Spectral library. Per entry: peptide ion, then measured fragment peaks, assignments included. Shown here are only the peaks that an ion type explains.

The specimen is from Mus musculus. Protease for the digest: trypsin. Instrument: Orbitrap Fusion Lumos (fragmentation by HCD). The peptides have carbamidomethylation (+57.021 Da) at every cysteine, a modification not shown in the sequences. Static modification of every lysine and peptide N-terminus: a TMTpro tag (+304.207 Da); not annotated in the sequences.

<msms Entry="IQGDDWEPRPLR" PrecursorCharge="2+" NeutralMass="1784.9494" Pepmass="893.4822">
<mz>175.12 254.16 305.21 368.23 385.26 390.30 418.30 477.27 534.78 546.36 569.29 621.38 638.41 718.40 833.43 884.48 884.97 936.50 953.53 991.52 1019.51 1050.55 1051.53 1068.56 1148.56</mz>
<intensity>268 101 247 68 288 277 564 78 92 167 76 418 999 510 738 399 953 251 775 86 174 82 235 440 488</intensity>
<assignment>"y1" "int. PR" "intact tag" "y3-NH3" "y3" "a1" "b1" "y7++" "y8++" "b2" "int. WEPR" "y5-NH3" "y5" "b4" "b5" "precursor-H2O++" "precursor-NH3++" "y7-NH3" "y7" "a6" "b6" "y8-H2O" "y8-NH3" "y8" "b7"</assignment>
</msms>
Confidence in the match: confident, 99%